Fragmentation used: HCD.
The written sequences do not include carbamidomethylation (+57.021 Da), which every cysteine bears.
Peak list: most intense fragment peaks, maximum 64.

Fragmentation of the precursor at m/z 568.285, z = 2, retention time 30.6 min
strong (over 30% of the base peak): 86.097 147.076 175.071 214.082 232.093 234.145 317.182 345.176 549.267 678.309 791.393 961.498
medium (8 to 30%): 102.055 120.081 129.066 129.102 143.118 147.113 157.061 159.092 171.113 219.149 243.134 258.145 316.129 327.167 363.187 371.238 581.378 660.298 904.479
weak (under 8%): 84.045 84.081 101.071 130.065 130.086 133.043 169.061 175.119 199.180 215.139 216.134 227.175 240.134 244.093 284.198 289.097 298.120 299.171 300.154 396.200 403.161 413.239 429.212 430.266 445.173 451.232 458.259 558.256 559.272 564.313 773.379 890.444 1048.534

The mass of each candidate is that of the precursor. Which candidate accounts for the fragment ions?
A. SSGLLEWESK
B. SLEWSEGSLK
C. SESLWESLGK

A. b and y ion matches: 15 for A, 2 for B and 2 for C.

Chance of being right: 99%
Peaks accounted for: E-H2O immonium 84.045, K-NH3 immonium 84.081, L/I immonium 86.097, E immonium 102.055, y1-H2O 129.102, y1-NH3 130.086, internal GL-CO 143.118, a2 147.076, y1 147.113, b2-H2O 157.061, W immonium 159.092, internal GL 171.113, b2 175.071, internal LL-CO 199.180, b3-H2O 214.082, internal LE-CO 215.139, y2-H2O 216.134, internal LL 227.175, b3 232.093, y2 234.145, internal SGL-H2O 240.134, internal LE 243.134, internal SGL 258.145, internal GLL 284.198, internal EW-H2O 298.120, internal EW 316.129, a4 317.182, b4-H2O 327.167, b4 345.176, y3 363.187, y6++ 396.200, internal WES 403.161, internal GLLE 413.239, internal LEW 429.212, a5 430.266, internal EWE 445.173, b5 458.259, y4 549.267, internal LEWE 558.256, y5-H2O 660.298, y5 678.309, b7 773.379, y6 791.393, y7 904.479, y8 961.498, y9 1048.534